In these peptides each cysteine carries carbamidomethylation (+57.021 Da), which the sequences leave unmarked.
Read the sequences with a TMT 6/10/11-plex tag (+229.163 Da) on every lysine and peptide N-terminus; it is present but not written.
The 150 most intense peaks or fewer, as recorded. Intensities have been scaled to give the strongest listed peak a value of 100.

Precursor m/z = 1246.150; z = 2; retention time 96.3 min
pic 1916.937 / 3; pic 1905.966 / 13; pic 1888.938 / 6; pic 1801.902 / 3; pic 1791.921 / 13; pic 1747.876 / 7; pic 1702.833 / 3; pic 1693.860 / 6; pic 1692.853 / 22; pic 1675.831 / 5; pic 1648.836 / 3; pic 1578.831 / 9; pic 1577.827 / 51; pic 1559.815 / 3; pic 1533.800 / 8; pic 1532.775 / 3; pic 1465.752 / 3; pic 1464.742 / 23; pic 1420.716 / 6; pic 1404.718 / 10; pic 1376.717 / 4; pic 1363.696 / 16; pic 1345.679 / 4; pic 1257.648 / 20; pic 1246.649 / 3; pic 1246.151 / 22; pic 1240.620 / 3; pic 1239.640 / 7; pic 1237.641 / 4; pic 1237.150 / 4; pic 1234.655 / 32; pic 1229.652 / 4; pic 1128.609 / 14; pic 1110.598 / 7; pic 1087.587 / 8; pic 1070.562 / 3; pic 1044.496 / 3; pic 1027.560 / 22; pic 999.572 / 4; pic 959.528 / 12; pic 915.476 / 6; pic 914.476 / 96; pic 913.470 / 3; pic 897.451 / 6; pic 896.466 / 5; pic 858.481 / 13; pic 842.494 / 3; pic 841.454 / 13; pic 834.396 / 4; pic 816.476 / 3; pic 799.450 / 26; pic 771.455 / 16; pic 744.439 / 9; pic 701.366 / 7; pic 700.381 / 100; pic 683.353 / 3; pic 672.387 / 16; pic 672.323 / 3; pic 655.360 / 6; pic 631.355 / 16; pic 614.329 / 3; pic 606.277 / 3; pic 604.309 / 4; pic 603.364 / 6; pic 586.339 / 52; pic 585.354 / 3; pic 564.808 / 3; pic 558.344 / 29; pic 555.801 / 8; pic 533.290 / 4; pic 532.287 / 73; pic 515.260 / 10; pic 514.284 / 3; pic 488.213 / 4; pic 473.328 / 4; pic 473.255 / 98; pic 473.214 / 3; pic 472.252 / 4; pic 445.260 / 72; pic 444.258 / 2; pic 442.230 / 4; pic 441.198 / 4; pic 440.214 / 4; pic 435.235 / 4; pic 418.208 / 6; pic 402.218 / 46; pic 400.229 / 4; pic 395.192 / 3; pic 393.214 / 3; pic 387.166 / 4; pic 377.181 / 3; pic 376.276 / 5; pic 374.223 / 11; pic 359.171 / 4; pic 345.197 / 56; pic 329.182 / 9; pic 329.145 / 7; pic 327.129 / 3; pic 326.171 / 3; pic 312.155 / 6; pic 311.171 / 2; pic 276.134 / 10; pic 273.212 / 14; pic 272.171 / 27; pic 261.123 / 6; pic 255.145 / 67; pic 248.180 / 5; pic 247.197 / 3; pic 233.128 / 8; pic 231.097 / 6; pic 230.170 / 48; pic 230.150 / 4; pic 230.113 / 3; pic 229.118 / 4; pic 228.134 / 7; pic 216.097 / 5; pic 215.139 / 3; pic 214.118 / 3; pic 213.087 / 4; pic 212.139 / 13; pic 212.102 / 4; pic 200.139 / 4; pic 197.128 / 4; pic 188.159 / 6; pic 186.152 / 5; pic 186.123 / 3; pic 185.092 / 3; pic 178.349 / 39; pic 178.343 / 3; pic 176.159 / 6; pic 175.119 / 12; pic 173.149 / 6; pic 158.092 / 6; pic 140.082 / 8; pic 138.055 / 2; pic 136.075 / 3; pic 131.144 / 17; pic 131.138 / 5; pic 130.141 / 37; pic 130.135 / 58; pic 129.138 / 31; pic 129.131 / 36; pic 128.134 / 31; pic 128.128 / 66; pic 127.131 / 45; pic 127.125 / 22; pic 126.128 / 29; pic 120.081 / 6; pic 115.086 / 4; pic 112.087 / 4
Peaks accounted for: y1 +R at 175.119, y2 +P at 272.171, y3 +Y at 435.235, y4 +P at 532.287, y5 +V at 631.355, y6 +L at 744.439, y7 +N at 858.481, y8 +T at 959.528, y9 +Q at 1087.587, y10 +F at 1234.655, y11 +E at 1363.696, y12 +T at 1464.742, y13 +L at 1577.827, y14 +D at 1692.853, y15 +V at 1791.921, y15++ at 896.466, y16 +N at 1905.966, b1 +D at 345.197, b2 +G at 402.218, b3 +A at 473.255, b4 +L at 586.339, b5 +N at 700.381, b6 +V at 799.450, b7 +D at 914.476, b8 +L at 1027.560, b9 +T at 1128.609, b10 +E at 1257.648, b11 +F at 1404.718, b12 +Q at 1532.775, b14 +TN at 1747.876, y1-NH3 at 158.092, y2-NH3 at 255.145, y3-NH3 at 418.208, y4-NH3 at 515.260, y5-NH3 at 614.329, y7-NH3 at 841.454, y9-NH3 at 1070.562, y11-H2O at 1345.679, y13-H2O at 1559.815, y14-NH3 at 1675.831, y16-NH3 at 1888.938, b5-NH3 at 683.353, b7-NH3 at 897.451, b9-H2O at 1110.598, b10-H2O at 1239.640, b10-NH3 at 1240.620, a2 at 374.223, a3 at 445.260, a4 at 558.344, a5 at 672.387, a6 at 771.455, a8 at 999.572, a10 at 1229.652, a11 at 1376.717, parent-H2O++ at 1237.150, parent++ at 1246.151, internal NV-CO at 186.123, internal VP at 197.128, internal LN-CO at 200.139, internal QT-H2O at 212.102, internal TE-H2O at 213.087, internal NV at 214.118, internal LT at 215.139, internal TN at 216.097, internal LN at 228.134, internal DL at 229.118, internal QT at 230.113, internal TE at 231.097, internal PY-CO at 233.128, internal PY at 261.123, internal FQ at 276.134, internal TNL-H2O at 311.171, internal NVD at 329.145, internal TNL at 329.182, internal FQT-H2O at 359.171, internal FQT at 377.181, internal LNVD at 442.230, Imm-R-NH3 at 112.087, Imm-F at 120.081, Imm-Y at 136.075, tag ion at 230.170, reporter ion at 126.128, reporter ion at 127.125, reporter ion at 127.131, reporter ion at 128.128, reporter ion at 128.134, reporter ion at 129.131, reporter ion at 129.138, reporter ion at 130.135, reporter ion at 130.141, reporter ion at 131.138, reporter ion at 131.144, y4 13C at 533.290, b7 13C at 915.476, parent-H2O++ 13C at 1237.641, parent++ 13C at 1246.649, y12 13C at 1465.752, y13 13C at 1578.831, y14 13C at 1693.860
Proposed peptide: DGALNVDLTEFQTNLVPYPR
P(correct): 99%
Modified residues: only the fixed ones; Molecular formula: C109[13C]4H176N27[15N]O35; Monoisotopic mass: 2490.2957 Da; Intensity explained: 87%; Cleavages seen: 19 of 19; Neutral mass: 2490.285 Da; Residues whose order the peaks leave open: none

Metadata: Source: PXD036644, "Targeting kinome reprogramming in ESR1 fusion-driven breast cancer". The study's record names Homo sapiens and Mus musculus. Conditions of this sample: material: patient-derived xenograft tumor; clinical group: ER-positive breast cancer; fraction: 05. Proteolysis: trypsin. The fragmentation method was HCD, and the measurements were made on LTQ Orbitrap.